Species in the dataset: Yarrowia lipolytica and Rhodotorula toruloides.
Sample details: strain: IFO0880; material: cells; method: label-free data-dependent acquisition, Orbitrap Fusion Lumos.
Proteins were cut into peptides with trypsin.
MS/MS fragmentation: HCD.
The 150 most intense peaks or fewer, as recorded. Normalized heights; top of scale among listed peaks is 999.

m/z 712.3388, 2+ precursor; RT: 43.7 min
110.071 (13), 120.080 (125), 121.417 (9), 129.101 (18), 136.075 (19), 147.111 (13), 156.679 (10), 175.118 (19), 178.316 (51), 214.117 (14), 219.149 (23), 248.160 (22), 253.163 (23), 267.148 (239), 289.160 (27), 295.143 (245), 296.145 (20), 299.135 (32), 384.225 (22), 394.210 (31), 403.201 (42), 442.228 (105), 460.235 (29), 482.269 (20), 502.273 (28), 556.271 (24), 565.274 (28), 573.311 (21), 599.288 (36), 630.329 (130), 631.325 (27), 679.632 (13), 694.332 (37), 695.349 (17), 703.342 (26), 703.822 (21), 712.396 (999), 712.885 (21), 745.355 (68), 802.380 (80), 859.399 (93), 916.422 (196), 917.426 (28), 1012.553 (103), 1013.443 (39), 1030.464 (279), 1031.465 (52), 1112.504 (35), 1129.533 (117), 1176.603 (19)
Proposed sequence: FFVNGGGN(deam)GAVNGGR, probability 99%
Mods: deamidation on N8
Monoisotopic mass: 1422.6640 Da
Precursor mass error: -0.7 ppm
Bond coverage: 12 of 14
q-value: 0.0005
Source protein: Putative cystathionine gamma-synthase (FGENESH: predicted gene_16.105, A0A0K3CQE2)
Organism: Rhodotorula toruloides
Neutral mass: 1422.663 Da
Peaks accounted for:
175.118  y1
289.160  y3
403.201  y4
502.273  y5
573.311  y6
630.329  y7
745.355  y8
802.380  y9
859.399  y10
916.422  y11
1030.464  y12
1129.533  y13
295.143  b2
394.210  b3
565.274  b5
1013.443  y12-NH3
1112.504  y13-NH3
267.148  a2
703.342  prec-H2O++
703.822  prec-NH3++
214.117  internal-VN
120.080  imm. F
296.145  b2 isotope
917.426  y11 isotope
1031.465  y12 isotope